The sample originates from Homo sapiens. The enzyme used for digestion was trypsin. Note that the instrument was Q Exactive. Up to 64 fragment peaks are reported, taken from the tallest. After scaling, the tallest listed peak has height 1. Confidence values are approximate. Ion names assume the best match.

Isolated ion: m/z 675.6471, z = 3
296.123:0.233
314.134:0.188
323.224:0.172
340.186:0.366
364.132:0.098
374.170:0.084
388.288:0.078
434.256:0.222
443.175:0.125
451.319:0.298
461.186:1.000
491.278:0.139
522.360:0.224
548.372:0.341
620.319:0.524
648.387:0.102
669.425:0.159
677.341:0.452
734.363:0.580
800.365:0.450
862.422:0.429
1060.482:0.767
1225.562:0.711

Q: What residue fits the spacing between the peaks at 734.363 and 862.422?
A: A difference of 128.059 is observed; it matches glutamine (Q), residue mass 128.059.

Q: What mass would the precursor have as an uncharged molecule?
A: Result 2023.919 Da; calc: (m/z − 1.00728) × 3.

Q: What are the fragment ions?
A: int PSE-H2O 296.12 | int PSE 314.13 | int PEL 340.19 | y3 364.13 | int FPE 374.17 | b1 434.26 | y4-H2O 443.18 | y4 461.19 | b2 491.28 | b3 620.32 | b4 677.34 | b5 734.36 | y7 800.37 | b6 862.42 | b8-H2O 1060.48 | b9 1225.56

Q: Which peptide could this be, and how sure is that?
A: [+304.2071]-EGEGGQESFPELPSEE [99%]